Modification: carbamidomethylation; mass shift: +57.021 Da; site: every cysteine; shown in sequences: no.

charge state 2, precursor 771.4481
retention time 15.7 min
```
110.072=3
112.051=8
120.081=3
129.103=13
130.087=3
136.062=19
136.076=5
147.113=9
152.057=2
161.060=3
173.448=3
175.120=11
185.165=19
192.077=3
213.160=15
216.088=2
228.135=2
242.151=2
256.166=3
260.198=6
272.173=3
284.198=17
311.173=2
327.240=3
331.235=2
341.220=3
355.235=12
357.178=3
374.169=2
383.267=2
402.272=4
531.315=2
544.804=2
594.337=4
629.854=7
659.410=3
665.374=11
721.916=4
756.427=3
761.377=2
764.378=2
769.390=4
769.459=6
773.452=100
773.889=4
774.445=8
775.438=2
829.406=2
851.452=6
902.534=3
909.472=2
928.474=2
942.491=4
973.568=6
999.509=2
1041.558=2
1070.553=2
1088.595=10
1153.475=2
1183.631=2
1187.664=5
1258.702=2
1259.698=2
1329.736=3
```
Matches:
  VLAAVDAKDKEAALK (confidence 99%)
Mods: none
Monoisotopic mass: 1540.8825 Da
Precursor error: -0.5 ppm
Intensity explained: 46%
Bonds covered: 14 of 14
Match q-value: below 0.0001
Precursor neutral mass: 1540.882 Da
Order not fixed by the main ion series: none
Fragment matches: 129.103 = y1-H2O | 130.087 = y1-NH3 | 147.113 = y1 | 185.165 = a2 | 213.160 = b2 | 242.151 = AAV internal | 256.166 = LAA internal | 260.198 = y2 | 284.198 = b3 | 327.240 = a4 | 331.235 = y3 | 355.235 = b4 | 357.178 = AAVD internal | 402.272 = y4 | 531.315 = y5 | 544.804 = y10^2 | 594.337 = y11^2 | 629.854 = y12^2 | 659.410 = y6 | 665.374 = y13^2 | 721.916 = y14^2 | 756.427 = y7-H2O | 774.445 = y7 | 902.534 = y8 | 973.568 = y9 | 1088.595 = y10 | 1187.664 = y11 | 1258.702 = y12 | 1259.698 = y12 isotope | 1329.736 = y13

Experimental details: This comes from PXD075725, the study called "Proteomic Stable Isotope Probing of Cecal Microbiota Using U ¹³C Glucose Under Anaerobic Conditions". Sample details: organism: mouse cecal microbiota; treatment: 100% U-13C glucose labelling; medium: deoxygenated M9 medium with 0.3 g/L sodium thioglycolate; setting: anaerobic incubation. Digestion protease: trypsin. For these measurements the instrument was Orbitrap Fusion Lumos and fragmentation was done by HCD.